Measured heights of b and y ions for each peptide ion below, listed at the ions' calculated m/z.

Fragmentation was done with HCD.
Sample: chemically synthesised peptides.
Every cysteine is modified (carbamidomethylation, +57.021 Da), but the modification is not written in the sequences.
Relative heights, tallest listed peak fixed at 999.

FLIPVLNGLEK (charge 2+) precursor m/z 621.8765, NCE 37
261.160(999) [b2];869.509(914) [y8];673.388(434) [y6];435.258(245) [y8²⁺];560.304(218) [y5]
772.456(179) [y7];446.261(155) [y4];982.593(83) [y9];276.155(69) [y2];147.113(37) [y1]
389.239(28) [y3];374.244(13) [b3];1095.677(5) [y10];491.800(4) [y9²⁺]

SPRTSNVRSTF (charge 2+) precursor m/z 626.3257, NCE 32
911.458(999) [y8];449.746(741) [b8²⁺];166.086(704) [y1];267.134(582) [y2];643.316(490) [b6]
810.410(418) [y7];742.384(357) [b7];341.193(345) [b3];543.786(345) [b10²⁺];582.810(285) [y10²⁺]
442.241(262) [b4];185.092(191) [b2]

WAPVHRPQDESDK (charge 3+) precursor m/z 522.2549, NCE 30
654.321(999) [y11²⁺];556.260(295) [y9²⁺];689.839(157) [y12²⁺];258.124(136) [b2];605.794(119) [y10²⁺]
147.113(67) [y1];478.214(55) [y4];818.353(40) [y7];349.172(35) [y3];487.731(25) [y8²⁺]
262.140(20) [y2];1111.513(16) [y9];709.826(16) [b12²⁺];974.454(7) [y8];593.241(6) [y5]
409.680(5) [y7²⁺]

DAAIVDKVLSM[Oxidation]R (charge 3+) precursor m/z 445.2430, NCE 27
574.329(999) [y10²⁺];482.268(823) [y8²⁺];187.071(613) [b2];538.810(534) [y9²⁺];522.270(373) [y4]
258.108(363) [b3];175.119(340) [y1];621.339(270) [y5];432.734(232) [y7²⁺];864.461(215) [y7]
375.221(171) [y6²⁺];409.186(160) [y3];963.529(105) [y8];749.434(88) [y6];609.847(81) [y11²⁺]
470.261(65) [b5];371.193(57) [b4]

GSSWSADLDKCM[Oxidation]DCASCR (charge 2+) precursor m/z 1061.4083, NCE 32
653.249(999) [y5];1203.437(342) [y9];1075.342(305) [y8];422.182(303) [y3];1318.464(287) [y10]
852.826(262) [y14²⁺];768.276(260) [y6];945.866(259) [y15²⁺];175.119(252) [y1];1431.548(246) [y11]
809.310(233) [y13²⁺];716.278(205) [y11²⁺];989.382(199) [y16²⁺];1617.612(195) [y13];493.219(188) [y4]
1546.575(148) [y12]

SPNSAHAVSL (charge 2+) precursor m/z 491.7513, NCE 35
219.134(999) [y2];297.635(959) [b6²⁺];665.300(610) [b7];333.154(566) [b7²⁺];132.102(476) [y1]
594.263(367) [b6];185.092(291) [b2];110.071(254) [H immonium];382.688(247) [b8²⁺];764.369(230) [b8]
798.410(196) [y8];448.235(178) [y9²⁺];457.204(122) [b5];526.298(113) [y5];684.367(77) [y7]
851.401(68) [b9];299.135(59) [b3];426.204(56) [b9²⁺];386.167(55) [b4];597.336(35) [y6]
318.202(24) [y3];895.463(23) [y9];389.239(12) [y4]

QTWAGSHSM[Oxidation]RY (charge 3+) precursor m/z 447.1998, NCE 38
572.250(999) [y4];355.158(547) [y5²⁺];462.703(528) [y8²⁺];427.185(450) [y7²⁺];338.182(205) [y2]
398.674(201) [y6²⁺];853.362(193) [y7];709.309(186) [y5];182.081(168) [y1];924.399(165) [y8]
485.218(164) [y3];796.341(78) [y6];555.743(48) [y9²⁺];428.191(44) [b8²⁺];416.193(38) [b3]